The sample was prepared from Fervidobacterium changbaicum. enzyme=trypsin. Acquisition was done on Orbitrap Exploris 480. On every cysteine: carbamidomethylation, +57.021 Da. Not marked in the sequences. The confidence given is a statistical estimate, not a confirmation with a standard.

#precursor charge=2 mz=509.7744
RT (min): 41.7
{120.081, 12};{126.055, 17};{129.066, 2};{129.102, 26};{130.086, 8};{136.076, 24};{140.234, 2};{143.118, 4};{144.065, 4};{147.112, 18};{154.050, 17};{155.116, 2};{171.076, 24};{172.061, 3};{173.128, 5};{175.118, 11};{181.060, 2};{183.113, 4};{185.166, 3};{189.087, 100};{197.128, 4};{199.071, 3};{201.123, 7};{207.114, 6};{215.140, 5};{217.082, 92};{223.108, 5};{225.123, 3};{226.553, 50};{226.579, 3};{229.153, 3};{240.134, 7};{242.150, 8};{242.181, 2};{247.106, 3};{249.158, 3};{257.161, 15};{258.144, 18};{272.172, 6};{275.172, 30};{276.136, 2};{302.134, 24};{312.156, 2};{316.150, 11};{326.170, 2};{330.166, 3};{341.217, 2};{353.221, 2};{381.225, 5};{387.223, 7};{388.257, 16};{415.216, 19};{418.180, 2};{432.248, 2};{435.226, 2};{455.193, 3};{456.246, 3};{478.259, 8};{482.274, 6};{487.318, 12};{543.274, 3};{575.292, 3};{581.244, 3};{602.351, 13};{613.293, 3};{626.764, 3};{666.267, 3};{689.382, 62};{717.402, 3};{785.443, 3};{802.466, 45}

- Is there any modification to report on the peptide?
  No modification to report.

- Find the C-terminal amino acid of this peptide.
  K = lysine.

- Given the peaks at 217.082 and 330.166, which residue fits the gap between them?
  It works out to 113.084, which fits leucine or isoleucine (L/I) (residue mass 113.084).

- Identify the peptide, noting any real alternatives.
  1. SEISDVIQK | very high, 99%

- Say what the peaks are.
  y1 = 147.112 | y2 = 275.172 | y3 = 388.257 | y5 = 602.351 | y6 = 689.382 | y7 = 802.466 | b2 = 217.082 | b3 = 330.166 | y1-H2O = 129.102 | y1-NH3 = 130.086 | y2-H2O = 257.161 | y2-NH3 = 258.144 | y7-NH3 = 785.443 | b2-H2O = 199.071 | b3-H2O = 312.156 | a2 = 189.087 | int. IS-CO = 173.128 | int. IS-H2O = 183.113 | int. IS = 201.123 | int. IQ = 242.150 | int. SDV = 302.134 | int. ISD = 316.150 | int. VIQ = 341.217 | int. ISDV = 415.216 | int. DVIQ = 456.246

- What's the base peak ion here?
  The peak at m/z 189.087 is a2: the first 2 residues (SE), charge 1+, minus CO.

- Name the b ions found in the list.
  b2 and b3.

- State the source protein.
  ABC transporter substrate-binding protein (CBS1_00235, A0ABX5QVM0), residues 379 to 387.

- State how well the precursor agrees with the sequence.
  Against the calculated m/z of 509.7744, the error is 0.0 ppm.